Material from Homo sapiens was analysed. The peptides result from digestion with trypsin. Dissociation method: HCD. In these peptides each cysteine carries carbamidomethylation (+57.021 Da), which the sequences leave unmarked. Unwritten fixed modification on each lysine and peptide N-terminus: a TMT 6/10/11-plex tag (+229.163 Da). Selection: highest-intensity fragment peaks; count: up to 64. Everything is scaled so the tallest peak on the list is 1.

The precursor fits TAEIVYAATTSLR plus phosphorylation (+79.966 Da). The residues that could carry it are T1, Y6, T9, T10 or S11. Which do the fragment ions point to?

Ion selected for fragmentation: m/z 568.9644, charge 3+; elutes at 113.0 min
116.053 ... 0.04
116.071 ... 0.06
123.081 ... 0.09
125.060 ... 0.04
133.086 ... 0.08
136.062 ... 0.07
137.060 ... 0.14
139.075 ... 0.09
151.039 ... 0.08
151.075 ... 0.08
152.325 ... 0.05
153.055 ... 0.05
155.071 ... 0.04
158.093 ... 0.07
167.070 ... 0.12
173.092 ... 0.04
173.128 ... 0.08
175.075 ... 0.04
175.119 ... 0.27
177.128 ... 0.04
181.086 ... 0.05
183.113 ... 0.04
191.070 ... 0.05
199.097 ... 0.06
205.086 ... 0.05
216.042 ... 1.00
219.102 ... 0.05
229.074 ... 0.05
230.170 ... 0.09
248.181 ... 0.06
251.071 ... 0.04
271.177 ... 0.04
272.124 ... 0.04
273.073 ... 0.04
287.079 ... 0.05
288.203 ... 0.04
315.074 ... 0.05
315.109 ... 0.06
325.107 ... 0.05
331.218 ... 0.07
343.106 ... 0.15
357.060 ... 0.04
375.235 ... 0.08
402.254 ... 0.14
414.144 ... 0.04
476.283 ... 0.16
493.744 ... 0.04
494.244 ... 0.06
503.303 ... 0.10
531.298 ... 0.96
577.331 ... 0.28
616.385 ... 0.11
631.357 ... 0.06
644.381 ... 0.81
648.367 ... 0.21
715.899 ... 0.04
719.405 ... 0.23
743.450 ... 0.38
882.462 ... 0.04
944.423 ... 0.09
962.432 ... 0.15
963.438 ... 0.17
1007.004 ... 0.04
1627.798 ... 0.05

The site turns out to be Y6: TAEIVY[Phospho]AATTSLR. The observation of y5 at 577.331, y6 at 648.367 and y7 at 719.405 is consistent with Y6 and inconsistent with T9. A modification at Y6 accounts for y5 at 577.331, y6 at 648.367 and y7 at 719.405, whereas one at T10 does not. Judged by b3 at 531.298, b4 at 644.381 and b5 at 743.450, the fit is to Y6 and not to T1.

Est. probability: 99%
What each peak is: 216.042 -> imm(Y(ph)), 531.298 -> b3, 644.381 -> b4, 743.450 -> b5, 577.331 -> y5, 175.119 -> y1, 719.405 -> y7, 648.367 -> y6, 963.438 -> y8 isotope, 476.283 -> y4, 343.106 -> internal-VY[Phospho], 962.432 -> y8, 402.254 -> b2, 616.385 -> a4, 503.303 -> a3, 944.423 -> y8-H2O, 230.170 -> intact tag, 375.235 -> y3, 331.218 -> b1, 158.093 -> y1-NH3, 315.109 -> internal-VY[Phospho]-CO, 315.074 -> internal-Y[Phospho]A, 287.079 -> internal-Y[Phospho]A-CO, 173.092 -> internal-AT, 288.203 -> y2, 414.144 -> internal-VY[Phospho]A, 271.177 -> y2-NH3